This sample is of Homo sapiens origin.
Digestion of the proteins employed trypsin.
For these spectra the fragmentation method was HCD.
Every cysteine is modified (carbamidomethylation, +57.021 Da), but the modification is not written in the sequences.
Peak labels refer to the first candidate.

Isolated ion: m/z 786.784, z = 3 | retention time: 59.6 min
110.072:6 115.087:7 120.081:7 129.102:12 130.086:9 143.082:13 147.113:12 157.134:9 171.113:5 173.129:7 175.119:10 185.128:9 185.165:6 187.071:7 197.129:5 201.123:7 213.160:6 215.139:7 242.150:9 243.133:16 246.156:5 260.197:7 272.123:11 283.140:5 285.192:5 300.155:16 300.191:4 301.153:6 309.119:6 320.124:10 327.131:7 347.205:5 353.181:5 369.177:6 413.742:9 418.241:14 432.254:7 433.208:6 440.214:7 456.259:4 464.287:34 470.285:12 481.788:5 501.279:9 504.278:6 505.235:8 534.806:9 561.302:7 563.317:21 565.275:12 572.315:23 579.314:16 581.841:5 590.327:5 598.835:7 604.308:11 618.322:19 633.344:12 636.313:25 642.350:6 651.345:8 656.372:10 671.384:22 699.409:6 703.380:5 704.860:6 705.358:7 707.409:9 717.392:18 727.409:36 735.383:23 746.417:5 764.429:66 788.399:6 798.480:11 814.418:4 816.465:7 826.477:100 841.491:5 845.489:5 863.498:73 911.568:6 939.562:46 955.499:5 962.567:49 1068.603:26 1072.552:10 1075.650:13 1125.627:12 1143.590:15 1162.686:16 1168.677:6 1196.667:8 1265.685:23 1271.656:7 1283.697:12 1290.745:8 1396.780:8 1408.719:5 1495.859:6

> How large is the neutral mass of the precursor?
Neutral mass: 2357.330 Da; formula: (m/z − 1.00728) × 3.

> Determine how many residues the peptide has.
23 amino acid residues.

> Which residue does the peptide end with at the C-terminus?
Lysine (K)

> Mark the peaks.
b8 (826.477), y8 (863.498), y7 (764.429), y9 (962.567), b9 (939.562), b7 (727.409), y4 (464.287), b10 (1068.603), b13-H2O (1265.685), b11++ (563.317), y5 (579.314), b3 (300.155), internal LE (243.133), y11 (1162.686), y10 (1075.650), b9++ (470.285), y1-H2O (129.102), b13-H2O++ (633.344), b13 (1283.697), b11 (1125.627), y1 (147.113), a8 (798.480), internal DGF (320.124), b6 (656.372), b10++ (534.806), y1-NH3 (130.086), b8++ (413.742), internal AL (185.128), internal AL-CO (157.134), y6 (707.409), b12 (1196.667), y13 (1290.745), b14 (1396.780), internal SL (201.123), y8++ (432.254), y5-H2O (561.302), b2 (187.071), imm(F) (120.081), internal LE-CO (215.139), y16++ (816.465), y2 (260.197), b12++ (598.835), internal SL-CO (173.129), internal GKD (301.153), internal VL (213.160), b15 (1495.859), b13++ (642.350), internal VL-CO (185.165), internal DGFI (433.208), a9 (911.568), internal VGK (285.192), y9++ (481.788), y8-H2O (845.489), y11++ (581.841), internal AV (171.113), y7-H2O (746.417), b12-NH3++ (590.327), internal SLV (300.191), b4 (456.259)

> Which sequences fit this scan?
DALRSLAVLEGASLVVGKDGFIK (99%)